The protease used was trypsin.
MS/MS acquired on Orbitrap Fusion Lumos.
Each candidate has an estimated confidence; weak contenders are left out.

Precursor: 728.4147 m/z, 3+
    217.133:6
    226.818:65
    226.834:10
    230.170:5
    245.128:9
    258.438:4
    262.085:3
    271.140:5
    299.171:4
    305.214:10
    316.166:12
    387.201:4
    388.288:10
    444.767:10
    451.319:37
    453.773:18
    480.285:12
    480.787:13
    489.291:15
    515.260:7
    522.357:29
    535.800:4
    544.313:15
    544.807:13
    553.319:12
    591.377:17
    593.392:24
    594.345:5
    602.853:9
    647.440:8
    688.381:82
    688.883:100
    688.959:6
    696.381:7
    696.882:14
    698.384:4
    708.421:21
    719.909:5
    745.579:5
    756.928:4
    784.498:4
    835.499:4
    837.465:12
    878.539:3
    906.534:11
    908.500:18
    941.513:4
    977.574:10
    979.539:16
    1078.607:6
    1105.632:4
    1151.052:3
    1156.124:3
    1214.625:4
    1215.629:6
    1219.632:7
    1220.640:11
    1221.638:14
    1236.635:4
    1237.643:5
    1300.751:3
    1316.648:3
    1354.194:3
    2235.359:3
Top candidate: K[+304.2071]GTPFAAQVAAEDAAK[+304.2071] (probable, 85%) or [+304.2071]-KGTPFAAQVAAEDAAK[+304.2071] (unlikely, 15%)
Theoretical neutral mass: 2182.2243 Da; Mass error: -0.9 ppm; Explained intensity: 47%; From protein: Small ribosomal subunit protein uS11 (rpsK, Q6MJ34); Protein positions: 58-73; Species: Bdellovibrio bacteriovorus; Neutral mass: 2182.222 Da
Ion assignments, assuming the first: AAQ internal = 271.14, AQV internal = 299.17, tag ion = 305.21, PFA internal = 316.17, PFAA internal = 387.20, b(6)-18^2 = 444.77, y(1) = 451.32, b(6)^2 = 453.77, b(7)-18^2 = 480.29, b(7)-18^2 M+1 = 480.79, b(7)^2 = 489.29, PFAAQ internal = 515.26, y(2) = 522.36, b(8)-18^2 = 544.31, b(8)-17^2 = 544.81, b(8)^2 = 553.32, b(3) = 591.38, y(3) = 593.39, b(9)-17^2 = 594.35, b(9)^2 = 602.85, y(4) = 708.42, b(5) = 835.50, y(5) = 837.47, a(6) = 878.54, b(6) = 906.53, y(6) = 908.50, b(7) = 977.57, y(7) = 979.54, y(8) = 1078.61, b(8) = 1105.63